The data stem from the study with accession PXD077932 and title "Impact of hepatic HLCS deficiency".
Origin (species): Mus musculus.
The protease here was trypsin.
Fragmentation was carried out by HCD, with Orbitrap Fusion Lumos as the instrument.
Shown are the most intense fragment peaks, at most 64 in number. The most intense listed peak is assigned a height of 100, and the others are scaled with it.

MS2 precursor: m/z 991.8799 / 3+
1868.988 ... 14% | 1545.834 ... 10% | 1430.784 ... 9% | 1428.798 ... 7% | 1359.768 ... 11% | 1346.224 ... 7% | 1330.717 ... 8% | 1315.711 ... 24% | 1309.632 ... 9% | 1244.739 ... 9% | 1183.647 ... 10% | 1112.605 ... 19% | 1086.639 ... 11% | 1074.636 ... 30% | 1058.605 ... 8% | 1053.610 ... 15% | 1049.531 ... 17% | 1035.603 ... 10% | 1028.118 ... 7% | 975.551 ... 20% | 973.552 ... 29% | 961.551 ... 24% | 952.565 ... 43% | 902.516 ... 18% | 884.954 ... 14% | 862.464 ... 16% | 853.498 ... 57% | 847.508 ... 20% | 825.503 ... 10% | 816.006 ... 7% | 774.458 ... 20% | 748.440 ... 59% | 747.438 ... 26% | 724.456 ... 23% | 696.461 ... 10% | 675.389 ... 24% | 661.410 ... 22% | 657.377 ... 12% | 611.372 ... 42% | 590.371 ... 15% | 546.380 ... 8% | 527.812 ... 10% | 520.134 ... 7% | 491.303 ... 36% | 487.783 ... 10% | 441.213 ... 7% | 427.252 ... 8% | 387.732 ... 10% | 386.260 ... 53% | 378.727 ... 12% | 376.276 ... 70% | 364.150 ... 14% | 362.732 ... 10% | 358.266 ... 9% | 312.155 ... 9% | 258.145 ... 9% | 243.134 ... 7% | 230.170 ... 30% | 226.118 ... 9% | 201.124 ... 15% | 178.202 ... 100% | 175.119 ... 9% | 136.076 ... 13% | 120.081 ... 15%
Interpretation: (tmt)-GVPQIEVTFDIDAN(deam)GILNVSAVDK(tmt)
Assignment confidence: 0.98
PTMs: a TMT 6/10/11-plex tag on the N-terminus, deamidation on N14 and a TMT 6/10/11-plex tag on K24
Calculated mass: 2972.6112 Da
Precursor mass error: +2.2 ppm
Bond coverage: 18 of 23
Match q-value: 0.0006
From protein: Heat shock cognate 71 kDa protein (Hspa8, P63017)
Residues: 470-493
Organism: Mus musculus
Precursor neutral mass: 2972.618 Da
Assigned peaks: {"y1+": 376.28, "y5+": 748.44, "b6+": 853.50, "b2+": 386.26, "b7+": 952.57, "b4+": 611.37, "y2+": 491.30, "y8+": 1074.64, "tag ion": 230.17, "y7+": 961.55, "b10+": 1315.71, "b5+": 724.46, "y4+": 661.41, "y6+": 847.51, "b8+": 1053.61, "internal VT": 201.12, "y3+": 590.37, "F immonium": 120.08, "internal TFD": 364.15, "y11+": 1359.77, "a6+": 825.50, "a5+": 696.46, "b9-NH3+": 1183.65, "y13+": 1545.83, "b8-H2O+": 1035.60, "a2+": 358.27, "internal PQ": 226.12, "internal VSA": 258.15, "y10+": 1244.74, "internal IE": 243.13, "b11+": 1428.80}